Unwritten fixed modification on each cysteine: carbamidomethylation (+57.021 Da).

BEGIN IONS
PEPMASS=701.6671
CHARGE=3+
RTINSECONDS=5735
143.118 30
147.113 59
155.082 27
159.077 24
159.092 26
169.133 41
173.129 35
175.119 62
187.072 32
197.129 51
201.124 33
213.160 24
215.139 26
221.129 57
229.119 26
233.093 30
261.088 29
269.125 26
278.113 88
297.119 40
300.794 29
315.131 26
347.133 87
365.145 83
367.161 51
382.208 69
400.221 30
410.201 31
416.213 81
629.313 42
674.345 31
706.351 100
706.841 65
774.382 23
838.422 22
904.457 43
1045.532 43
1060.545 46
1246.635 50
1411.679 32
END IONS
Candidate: YNSMPVPGPN(+0.98)GTILM(+15.99)ETHK
Match confidence: highly likely
Theoretical neutral mass: 2101.9813 Da
Matched intensity: 38%
Bond coverage: 7 of 18
Protein's organism: Rattus norvegicus
Precursor neutral mass: 2101.979 Da
Explained peaks: y(1)+ at 147.113, y(6)+ at 774.382, y(9)+ at 1045.532, y(11)++ at 629.313, y(13)+ at 1411.679, y(13)++ at 706.351, b(2)+ at 278.113, b(3)+ at 365.145, y(13)-CH4SO++ at 674.345, b(2)-NH3+ at 261.088, b(3)-H2O+ at 347.133, internal-PGPN(+0.98) at 367.161

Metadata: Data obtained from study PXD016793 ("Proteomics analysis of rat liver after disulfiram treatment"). Derived from Rattus norvegicus. Sample details: strain: Sprague-Dawley; material: liver; treatment: disulfiram; dose: 100 mg/kg body weight; medium: standard diet; time: 12 weeks. Digestion protease: trypsin. Spectra from Q Exactive, fragmentation method HCD.